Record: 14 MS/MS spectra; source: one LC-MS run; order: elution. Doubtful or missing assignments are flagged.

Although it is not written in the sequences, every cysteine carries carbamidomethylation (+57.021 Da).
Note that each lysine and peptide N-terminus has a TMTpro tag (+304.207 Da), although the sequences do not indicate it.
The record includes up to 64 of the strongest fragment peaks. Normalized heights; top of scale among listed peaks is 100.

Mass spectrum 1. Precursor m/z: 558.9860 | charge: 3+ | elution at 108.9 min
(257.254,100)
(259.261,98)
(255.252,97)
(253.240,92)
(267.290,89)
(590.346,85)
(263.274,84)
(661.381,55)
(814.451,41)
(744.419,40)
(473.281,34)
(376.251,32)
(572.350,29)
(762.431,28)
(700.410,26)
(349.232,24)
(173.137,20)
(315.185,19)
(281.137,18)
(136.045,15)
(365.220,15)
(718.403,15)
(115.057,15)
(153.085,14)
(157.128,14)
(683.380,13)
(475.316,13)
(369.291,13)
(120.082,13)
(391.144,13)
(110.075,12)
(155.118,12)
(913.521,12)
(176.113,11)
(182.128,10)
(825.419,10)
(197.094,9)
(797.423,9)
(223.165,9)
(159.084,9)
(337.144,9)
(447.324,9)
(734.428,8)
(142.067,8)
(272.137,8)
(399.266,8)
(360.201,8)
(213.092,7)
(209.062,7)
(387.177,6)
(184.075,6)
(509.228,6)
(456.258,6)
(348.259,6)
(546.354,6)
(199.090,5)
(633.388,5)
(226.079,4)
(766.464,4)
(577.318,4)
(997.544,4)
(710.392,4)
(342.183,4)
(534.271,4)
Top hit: AVDATVNQVLANR - 0.99
Modified residues: only the fixed ones; Cleavages seen: 10 of 12; Neutral mass: 1673.936 Da
Peak assignments:
360.201,y3
473.281,y4
572.350,y5
700.410,y6
814.451,y7
913.521,y8
376.251,b1
475.316,b2
590.346,b3
661.381,b4
762.431,b5
272.137,y2-NH3
456.258,y4-NH3
683.380,y6-NH3
797.423,y7-NH3
997.544,y9-NH3
744.419,b5-H2O
348.259,a1
447.324,a2
633.388,a4

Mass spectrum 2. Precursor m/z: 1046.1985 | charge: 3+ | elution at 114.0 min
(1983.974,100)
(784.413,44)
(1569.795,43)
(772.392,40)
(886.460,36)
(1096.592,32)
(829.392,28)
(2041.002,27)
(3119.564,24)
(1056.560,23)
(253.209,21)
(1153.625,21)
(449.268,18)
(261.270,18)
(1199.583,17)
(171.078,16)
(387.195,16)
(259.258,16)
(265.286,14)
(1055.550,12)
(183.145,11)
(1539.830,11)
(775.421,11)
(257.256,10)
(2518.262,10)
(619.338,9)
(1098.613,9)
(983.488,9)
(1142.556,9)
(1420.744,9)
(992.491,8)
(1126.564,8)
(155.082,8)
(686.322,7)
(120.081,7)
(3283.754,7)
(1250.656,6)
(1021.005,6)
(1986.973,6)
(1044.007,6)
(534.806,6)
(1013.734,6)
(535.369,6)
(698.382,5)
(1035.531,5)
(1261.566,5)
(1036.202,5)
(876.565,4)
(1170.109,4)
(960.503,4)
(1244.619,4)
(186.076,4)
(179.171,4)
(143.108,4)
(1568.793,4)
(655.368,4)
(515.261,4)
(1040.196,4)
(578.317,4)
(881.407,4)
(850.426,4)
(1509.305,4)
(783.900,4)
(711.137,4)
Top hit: GSP[Oxidation]GPP[Oxidation]GPIGPP[Oxidation]GFP[Oxidation]GTVGSP[Oxidation]GLP[Oxidation]GLQGER - 0.35; else other - 0.65
Neutral mass: 3135.574 Da
Peak assignments:
772.392,y7
1055.550,y10
1569.795,y16
1983.974,y20
992.491,y20^2+
2041.002,y21
1021.005,y21^2+
2518.262,y26
449.268,b2
619.338,b4
886.460,b7
1096.592,b9
1153.625,b10
1250.656,b11
1420.744,b13
850.426,y17-NH3^2+
983.488,y20-H2O^2+
698.382,b5-H2O
1040.196,precursor-H2O^3+
1568.793,precursor^2+
155.082,int GP
171.078,int P[Oxidation]G
120.081,immonium F

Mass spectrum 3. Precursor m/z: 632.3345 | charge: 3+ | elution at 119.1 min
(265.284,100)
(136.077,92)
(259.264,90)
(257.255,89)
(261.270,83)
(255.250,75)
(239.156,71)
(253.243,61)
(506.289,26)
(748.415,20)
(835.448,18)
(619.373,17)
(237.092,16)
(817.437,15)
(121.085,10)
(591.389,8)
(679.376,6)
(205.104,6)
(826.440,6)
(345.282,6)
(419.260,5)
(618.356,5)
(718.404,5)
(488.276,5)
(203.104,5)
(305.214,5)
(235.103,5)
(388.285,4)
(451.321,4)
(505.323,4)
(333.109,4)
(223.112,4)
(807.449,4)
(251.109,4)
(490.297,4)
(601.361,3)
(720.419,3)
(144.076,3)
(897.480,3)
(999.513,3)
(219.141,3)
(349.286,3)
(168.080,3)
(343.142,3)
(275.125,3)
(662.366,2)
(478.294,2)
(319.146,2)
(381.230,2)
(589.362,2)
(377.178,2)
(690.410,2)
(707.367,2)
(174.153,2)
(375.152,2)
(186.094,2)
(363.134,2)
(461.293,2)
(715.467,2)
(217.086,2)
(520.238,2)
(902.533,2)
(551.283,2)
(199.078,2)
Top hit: NSLESYAFN[Ammonia-loss]MK - 0.70; else other - 0.30
Neutral mass: 1893.982 Da
Peak assignments:
451.321,y1
679.376,y3
826.440,y4
897.480,y5
419.260,b1
506.289,b2
619.373,b3
748.415,b4
835.448,b5
488.276,b2-H2O
601.361,b3-H2O
817.437,b5-H2O
478.294,a2
720.419,a4
807.449,a5
136.077,immonium Y
305.214,intact tag

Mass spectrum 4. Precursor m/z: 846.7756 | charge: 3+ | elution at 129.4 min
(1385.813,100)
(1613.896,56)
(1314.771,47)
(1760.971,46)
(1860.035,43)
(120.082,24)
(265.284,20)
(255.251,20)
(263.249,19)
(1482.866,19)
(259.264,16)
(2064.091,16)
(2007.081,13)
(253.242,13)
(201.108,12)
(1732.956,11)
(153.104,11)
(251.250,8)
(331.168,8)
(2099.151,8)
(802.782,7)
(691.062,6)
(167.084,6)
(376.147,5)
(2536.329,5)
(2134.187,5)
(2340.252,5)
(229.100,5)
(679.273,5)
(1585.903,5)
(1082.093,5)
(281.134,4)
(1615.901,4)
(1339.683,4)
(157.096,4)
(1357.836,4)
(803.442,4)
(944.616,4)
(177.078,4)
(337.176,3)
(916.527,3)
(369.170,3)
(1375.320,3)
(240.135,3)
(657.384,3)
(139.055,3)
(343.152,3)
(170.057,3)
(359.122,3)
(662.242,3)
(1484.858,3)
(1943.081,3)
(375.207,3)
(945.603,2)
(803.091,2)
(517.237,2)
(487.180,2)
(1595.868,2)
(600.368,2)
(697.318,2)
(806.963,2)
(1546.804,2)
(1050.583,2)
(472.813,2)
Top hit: RVIISAPSADAPMFVM[Oxidation]GVNQD - 0.99
Modified residues: oxidation on M16; Cleavages seen: 11 of 20; Neutral mass: 2537.305 Da
Peak assignments:
376.147,y3
679.273,y6
944.616,b6
472.813,b6^2+
600.368,b9^2+
1314.771,b10
1385.813,b11
1482.866,b12
1613.896,b13
1760.971,b14
1860.035,b15
2007.081,b16
2064.091,b17
1082.093,b18^2+
359.122,y3-NH3
662.242,y6-NH3
1595.868,b13-H2O
1943.081,b16-CH4SO
1585.903,a13
157.096,int GV
201.108,int PM-CO
229.100,int PM
120.082,immonium F

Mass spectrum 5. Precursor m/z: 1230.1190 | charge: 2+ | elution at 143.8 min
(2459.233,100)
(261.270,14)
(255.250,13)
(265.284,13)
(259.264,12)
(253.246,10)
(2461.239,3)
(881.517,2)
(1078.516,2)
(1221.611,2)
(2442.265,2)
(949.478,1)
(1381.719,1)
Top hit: NGDNMLEPSANMPWFK - 0.60; else other - 0.40
Neutral mass: 2458.223 Da
Peak assignments:
881.517,y4
1381.719,y9
949.478,b6
1078.516,b7
1221.611,precursor-NH3^2+
2459.233,precursor

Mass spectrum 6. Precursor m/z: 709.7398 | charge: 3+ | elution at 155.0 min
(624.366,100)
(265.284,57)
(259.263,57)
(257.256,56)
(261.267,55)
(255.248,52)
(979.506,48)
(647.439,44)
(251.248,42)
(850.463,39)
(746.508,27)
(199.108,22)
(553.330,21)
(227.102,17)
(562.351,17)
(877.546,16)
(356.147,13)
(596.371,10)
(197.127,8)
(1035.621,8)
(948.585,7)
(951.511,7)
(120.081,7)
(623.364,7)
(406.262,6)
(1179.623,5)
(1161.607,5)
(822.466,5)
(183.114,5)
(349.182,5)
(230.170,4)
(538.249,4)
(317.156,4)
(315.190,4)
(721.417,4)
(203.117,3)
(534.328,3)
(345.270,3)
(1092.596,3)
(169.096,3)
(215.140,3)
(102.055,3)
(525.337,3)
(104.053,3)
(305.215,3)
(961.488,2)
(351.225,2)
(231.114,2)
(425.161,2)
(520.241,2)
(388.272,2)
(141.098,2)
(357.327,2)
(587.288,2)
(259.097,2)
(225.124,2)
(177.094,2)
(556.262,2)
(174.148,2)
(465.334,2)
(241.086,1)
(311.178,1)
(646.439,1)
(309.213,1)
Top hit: TFAPEEISAMVLT[Dehydrated]K - 0.90
Modified residues: dehydration on T13; Cleavages seen: 11 of 13; Neutral mass: 2126.198 Da
Peak assignments:
647.439,y3
746.508,y4
877.546,y5
948.585,y6
1035.621,y7
406.262,b1
553.330,b2
624.366,b3
721.417,b4
850.463,b5
979.506,b6
1092.596,b7
1179.623,b8
961.488,b6-H2O
1161.607,b8-H2O
525.337,a2
596.371,a3
822.466,a5
951.511,a6
169.096,int AP
197.127,int LT[Dehydrated]
199.108,int PE-CO
227.102,int PE
231.114,int MV
356.147,int PEE
556.262,int PEEIS
102.055,immonium E
104.053,immonium M
120.081,immonium F
305.215,intact tag

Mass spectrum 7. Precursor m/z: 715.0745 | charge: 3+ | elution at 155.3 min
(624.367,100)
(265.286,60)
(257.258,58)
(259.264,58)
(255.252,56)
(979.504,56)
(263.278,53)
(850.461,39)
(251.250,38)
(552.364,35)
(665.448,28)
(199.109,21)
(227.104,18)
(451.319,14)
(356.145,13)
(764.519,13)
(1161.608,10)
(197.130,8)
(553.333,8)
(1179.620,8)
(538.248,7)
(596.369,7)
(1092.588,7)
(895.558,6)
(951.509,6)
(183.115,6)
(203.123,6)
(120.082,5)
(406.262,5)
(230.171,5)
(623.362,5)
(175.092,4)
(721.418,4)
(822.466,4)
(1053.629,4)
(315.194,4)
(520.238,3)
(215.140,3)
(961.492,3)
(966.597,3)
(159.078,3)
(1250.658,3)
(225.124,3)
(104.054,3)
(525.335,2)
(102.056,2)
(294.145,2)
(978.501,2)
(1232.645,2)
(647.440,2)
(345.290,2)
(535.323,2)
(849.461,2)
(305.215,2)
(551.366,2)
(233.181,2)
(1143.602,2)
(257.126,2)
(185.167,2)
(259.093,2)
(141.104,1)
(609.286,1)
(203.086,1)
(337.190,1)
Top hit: none found
Neutral mass: 2142.202 Da

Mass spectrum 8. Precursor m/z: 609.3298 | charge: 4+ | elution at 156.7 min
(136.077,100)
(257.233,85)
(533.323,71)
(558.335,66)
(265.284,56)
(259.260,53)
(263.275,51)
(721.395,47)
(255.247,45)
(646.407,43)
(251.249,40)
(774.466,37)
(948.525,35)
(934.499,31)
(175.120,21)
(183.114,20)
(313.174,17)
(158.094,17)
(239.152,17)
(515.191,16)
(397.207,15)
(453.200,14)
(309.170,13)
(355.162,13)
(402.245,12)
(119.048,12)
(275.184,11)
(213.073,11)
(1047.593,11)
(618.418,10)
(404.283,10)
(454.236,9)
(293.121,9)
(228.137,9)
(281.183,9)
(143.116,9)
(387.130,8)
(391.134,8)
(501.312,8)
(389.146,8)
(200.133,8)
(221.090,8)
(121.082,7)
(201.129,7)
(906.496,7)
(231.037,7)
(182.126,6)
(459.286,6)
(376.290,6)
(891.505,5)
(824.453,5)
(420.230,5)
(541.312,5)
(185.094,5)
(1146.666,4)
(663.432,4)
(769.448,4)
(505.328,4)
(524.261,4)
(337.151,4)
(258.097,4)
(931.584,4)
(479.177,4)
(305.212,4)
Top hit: VEIQCPEQVVGGIYGVLNR - 0.99
Modified residues: only the fixed ones; Cleavages seen: 14 of 18; Neutral mass: 2433.290 Da
Peak assignments:
175.120,y1
402.245,y3
501.312,y4
558.335,y5
721.395,y6
891.505,y8
948.525,y9
1047.593,y10
1146.666,y11
404.283,b1
533.323,b2
646.407,b3
774.466,b4
934.499,b5
158.094,y1-NH3
541.312,y5-NH3
376.290,a1
505.328,a2
618.418,a3
221.090,int YG
337.151,int PEQ-H2O
355.162,int PEQ
387.130,int CPE
515.191,int QCPE
136.077,immonium Y
305.212,intact tag

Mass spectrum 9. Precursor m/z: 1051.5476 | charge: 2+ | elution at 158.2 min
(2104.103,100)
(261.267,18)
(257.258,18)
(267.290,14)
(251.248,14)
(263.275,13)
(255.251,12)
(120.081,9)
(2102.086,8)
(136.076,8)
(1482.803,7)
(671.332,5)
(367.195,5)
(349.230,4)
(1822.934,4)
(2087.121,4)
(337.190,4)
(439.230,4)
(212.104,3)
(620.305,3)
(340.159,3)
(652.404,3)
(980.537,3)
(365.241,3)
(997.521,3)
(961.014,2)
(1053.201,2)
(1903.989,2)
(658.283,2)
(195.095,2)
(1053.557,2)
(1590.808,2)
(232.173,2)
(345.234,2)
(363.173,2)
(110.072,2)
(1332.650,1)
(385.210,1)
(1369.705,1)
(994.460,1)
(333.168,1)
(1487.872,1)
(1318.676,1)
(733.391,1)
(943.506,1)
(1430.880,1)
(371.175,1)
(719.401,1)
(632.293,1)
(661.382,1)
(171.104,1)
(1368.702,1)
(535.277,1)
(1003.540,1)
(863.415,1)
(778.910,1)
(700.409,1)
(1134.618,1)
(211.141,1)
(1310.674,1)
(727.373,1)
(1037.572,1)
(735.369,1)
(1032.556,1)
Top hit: NLEGYVGFANLPNQVY - 0.80; else other - 0.20
Neutral mass: 2101.081 Da
Peak assignments:
620.305,y5
733.391,y6
661.382,b3
980.537,b6
1037.572,b7
1369.705,b10
1482.803,b11
1903.989,b15-NH3
2102.086,precursor
120.081,immonium F
136.076,immonium Y

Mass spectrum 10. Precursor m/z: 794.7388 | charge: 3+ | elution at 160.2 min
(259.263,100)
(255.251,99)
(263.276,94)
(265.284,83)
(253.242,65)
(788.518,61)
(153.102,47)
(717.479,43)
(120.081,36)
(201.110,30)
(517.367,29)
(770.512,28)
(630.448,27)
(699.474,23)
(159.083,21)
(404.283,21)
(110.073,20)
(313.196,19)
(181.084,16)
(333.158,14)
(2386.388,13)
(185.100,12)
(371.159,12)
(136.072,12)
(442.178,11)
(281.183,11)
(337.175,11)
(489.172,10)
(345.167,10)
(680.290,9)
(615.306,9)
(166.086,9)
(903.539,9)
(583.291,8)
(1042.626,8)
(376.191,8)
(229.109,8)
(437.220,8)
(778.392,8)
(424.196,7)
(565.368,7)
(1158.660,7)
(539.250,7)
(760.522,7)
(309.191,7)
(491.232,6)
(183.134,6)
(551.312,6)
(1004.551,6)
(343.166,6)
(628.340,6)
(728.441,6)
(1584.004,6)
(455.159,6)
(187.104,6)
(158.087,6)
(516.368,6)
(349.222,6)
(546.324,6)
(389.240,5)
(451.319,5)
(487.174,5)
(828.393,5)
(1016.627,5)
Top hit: VIISAPSADAPM[Oxidation]FVMGVNQD - 0.45; else VIISAPSADAPMFVM[Oxidation]GVNQD - 0.25; else VIISAPSADAP[Oxidation]MFVMGVNQD - 0.05; else other - 0.25
Neutral mass: 2381.195 Da
Peak assignments, assuming the first:
404.283,b1
517.367,b2
630.448,b3
717.479,b4
788.518,b5
1158.660,b9
699.474,b4-H2O
770.512,b5-H2O
760.522,a5
491.232,int PM[Oxidation]FV
120.081,immonium F

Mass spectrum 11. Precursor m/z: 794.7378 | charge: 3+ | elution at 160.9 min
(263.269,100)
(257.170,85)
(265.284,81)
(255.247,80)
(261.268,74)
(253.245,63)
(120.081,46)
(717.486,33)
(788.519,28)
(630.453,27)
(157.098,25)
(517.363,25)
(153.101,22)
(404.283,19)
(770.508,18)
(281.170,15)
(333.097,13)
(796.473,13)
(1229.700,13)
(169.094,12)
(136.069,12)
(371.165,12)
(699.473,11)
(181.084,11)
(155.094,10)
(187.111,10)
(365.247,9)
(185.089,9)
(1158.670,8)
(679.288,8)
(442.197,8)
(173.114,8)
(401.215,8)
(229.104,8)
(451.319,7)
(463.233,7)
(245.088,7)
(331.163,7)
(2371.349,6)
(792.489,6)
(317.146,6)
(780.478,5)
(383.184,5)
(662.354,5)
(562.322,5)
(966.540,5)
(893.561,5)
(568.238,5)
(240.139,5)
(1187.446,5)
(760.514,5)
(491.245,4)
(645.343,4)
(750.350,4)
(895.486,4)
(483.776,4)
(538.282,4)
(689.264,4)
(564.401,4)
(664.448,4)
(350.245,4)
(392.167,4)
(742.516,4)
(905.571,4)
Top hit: VIISAPSADAPM[Oxidation]FVMGVNQD - 0.50; else VIISAPSADAPMFVM[Oxidation]GVNQD - 0.30; else VIISAPSADAP[Oxidation]MFVMGVNQD - 0.05; else other - 0.15
Neutral mass: 2381.192 Da
Peak assignments, assuming the first:
404.283,b1
517.363,b2
630.453,b3
717.486,b4
788.519,b5
1158.670,b9
1229.700,b10
699.473,b4-H2O
770.508,b5-H2O
392.167,int PM[Oxidation]F
442.197,int PSADA
120.081,immonium F

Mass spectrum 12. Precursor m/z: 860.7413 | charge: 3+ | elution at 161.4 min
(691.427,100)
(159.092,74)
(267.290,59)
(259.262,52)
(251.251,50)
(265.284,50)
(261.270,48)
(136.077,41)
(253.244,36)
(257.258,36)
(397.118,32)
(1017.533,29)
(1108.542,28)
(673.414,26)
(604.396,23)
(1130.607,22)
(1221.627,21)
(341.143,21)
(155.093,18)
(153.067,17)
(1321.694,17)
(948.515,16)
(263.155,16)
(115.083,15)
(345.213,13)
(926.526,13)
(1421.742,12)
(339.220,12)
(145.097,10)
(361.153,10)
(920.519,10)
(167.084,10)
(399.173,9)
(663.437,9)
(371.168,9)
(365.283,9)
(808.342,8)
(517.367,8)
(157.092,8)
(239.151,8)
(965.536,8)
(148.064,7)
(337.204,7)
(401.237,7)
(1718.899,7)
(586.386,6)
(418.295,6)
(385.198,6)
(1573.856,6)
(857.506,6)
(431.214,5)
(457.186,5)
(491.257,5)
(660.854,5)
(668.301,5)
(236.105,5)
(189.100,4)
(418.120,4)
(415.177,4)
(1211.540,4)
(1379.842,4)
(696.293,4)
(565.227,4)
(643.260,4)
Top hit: LVSSPCCIVTSTYGWTANME - 0.99
Modified residues: only the fixed ones; Cleavages seen: 9 of 19; Neutral mass: 2579.202 Da
Peak assignments:
565.227,y5
418.295,b1
517.367,b2
604.396,b3
691.427,b4
948.515,b6
1108.542,b7
1221.627,b8
1421.742,b10
586.386,b3-H2O
673.414,b4-H2O
663.437,a4
920.519,a6
401.237,int IVTS
418.120,int PCC
136.077,immonium Y
159.092,immonium W

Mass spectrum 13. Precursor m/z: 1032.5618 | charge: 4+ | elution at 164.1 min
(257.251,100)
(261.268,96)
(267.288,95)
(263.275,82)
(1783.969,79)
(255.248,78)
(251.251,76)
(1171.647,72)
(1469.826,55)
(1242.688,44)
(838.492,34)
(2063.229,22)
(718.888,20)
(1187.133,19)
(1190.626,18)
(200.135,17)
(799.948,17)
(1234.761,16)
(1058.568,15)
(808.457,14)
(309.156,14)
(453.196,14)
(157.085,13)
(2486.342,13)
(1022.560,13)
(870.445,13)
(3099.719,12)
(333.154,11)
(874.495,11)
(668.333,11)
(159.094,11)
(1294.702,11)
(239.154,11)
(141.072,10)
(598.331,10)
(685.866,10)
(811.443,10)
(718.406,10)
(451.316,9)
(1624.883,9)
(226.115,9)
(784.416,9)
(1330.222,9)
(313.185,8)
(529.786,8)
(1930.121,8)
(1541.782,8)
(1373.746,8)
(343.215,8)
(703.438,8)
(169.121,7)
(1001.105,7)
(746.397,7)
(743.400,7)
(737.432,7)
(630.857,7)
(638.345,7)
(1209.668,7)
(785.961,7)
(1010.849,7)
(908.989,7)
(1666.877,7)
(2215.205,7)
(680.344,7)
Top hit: PVTTPEEIAQVATISANGDKDIGNIISDAM[Oxidation]K - 0.90
Modified residues: oxidation on M30; Cleavages seen: 12 of 30; Neutral mass: 4126.218 Da
Peak assignments:
451.316,y1
784.416,y4
1022.560,y13^2+
2215.205,y15
1187.133,y17^2+
2486.342,y18
703.438,b4
1058.568,b7
1171.647,b8
1242.688,b9
1469.826,b11
1373.746,b21^2+
1624.883,b13-NH3
313.185,int IAQ

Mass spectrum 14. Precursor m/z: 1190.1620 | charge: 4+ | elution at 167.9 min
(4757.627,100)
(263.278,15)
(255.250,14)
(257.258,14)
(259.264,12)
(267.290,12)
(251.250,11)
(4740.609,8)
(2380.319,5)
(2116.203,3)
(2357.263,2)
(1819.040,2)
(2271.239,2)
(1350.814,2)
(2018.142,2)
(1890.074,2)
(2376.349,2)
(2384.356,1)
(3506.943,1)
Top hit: QSKPVTTPEEIAQVATISANGDKDIGN[Ammonia-loss]IISDAM[Oxidation]K - 0.25; else QSKPVTTPEEIAQVATISAN[Ammonia-loss]GDKDIGNIISDAM[Oxidation]K - 0.10; else other - 0.65
Neutral mass: 4756.619 Da
Peak assignments, assuming the first:
1350.814,b7
1819.040,b11
1890.074,b12
2018.142,b13
3506.943,b25
2384.356,b17-H2O

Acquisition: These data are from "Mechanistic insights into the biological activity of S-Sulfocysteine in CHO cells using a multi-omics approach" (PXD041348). Sample from Cricetulus griseus. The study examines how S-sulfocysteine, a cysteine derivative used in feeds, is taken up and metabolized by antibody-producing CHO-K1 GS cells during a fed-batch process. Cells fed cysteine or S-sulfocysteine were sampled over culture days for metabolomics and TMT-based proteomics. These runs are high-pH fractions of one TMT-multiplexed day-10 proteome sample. Sample details: run type: fraction series; strain: CHO-K1 GS; material: cells; extract: tryptic peptides, high pH reversed-phase fraction; fraction: fraction 3. Cleavage enzyme: trypsin. MS/MS acquired on timsTOF Pro.